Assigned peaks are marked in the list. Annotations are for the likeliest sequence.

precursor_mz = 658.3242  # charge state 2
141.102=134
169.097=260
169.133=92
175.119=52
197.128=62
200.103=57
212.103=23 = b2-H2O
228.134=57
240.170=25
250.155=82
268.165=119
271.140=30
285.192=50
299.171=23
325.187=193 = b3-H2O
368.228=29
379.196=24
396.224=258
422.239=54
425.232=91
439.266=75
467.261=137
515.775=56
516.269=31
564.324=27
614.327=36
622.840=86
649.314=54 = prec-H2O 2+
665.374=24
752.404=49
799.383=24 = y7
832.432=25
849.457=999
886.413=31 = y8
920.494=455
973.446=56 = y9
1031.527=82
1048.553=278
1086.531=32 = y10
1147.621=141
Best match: QTLSSTTSEYAK (prob. 0.90)
Error: +2.7 ppm
Matched intensity: 9%
Source protein: ATP synthase subunit delta, mitochondrial (A0A0F7SPQ1)
Location: 131-142
Taxon: Phaffia rhodozyma
Precursor neutral mass: 1314.634 Da
Order taken from the database: Q1-T2, T6-K12

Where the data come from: The sample was taken from Phaffia rhodozyma. Conditions of this sample: strain: CBS 6938; material: cells; time: 12 h culture; extract: K-ε-GG ubiquitin remnant peptide enrichment. The digest was prepared with trypsin. MS/MS on Q Exactive HF-X, fragmentation by HCD.